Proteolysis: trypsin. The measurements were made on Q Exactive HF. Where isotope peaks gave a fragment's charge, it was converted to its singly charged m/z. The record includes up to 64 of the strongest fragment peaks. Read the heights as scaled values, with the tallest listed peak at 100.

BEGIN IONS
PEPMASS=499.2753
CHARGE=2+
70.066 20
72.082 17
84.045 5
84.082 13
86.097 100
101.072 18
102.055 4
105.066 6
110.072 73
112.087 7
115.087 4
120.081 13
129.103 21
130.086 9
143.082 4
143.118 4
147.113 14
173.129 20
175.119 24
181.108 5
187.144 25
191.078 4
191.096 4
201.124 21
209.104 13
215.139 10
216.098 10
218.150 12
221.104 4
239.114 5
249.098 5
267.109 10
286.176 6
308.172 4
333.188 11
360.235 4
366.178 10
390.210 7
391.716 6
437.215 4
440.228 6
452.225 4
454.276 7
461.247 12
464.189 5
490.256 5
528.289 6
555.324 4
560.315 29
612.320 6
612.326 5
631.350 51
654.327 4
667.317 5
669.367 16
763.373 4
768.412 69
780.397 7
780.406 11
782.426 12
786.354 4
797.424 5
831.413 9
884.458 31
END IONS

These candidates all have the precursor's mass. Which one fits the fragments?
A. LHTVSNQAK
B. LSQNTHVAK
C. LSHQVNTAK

Option B. Number of matched b and y ions: 4 for A, 9 for B and 6 for C.

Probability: 0.99
Peak labels:
72.08	immonium V
84.05	immonium Q-NH3
84.08	immonium K-NH3
86.10	immonium L/I
101.07	immonium Q
110.07	immonium H
129.10	y1-H2O
130.09	y1-NH3
147.11	y1
173.13	a2
201.12	b2
218.15	y2
308.17	internal HVA
390.21	y7-H2O++
452.23	internal NTHV
454.28	y4
555.32	y5
669.37	y6
763.37	b7-NH3
780.40	b7
797.42	y7
884.46	y8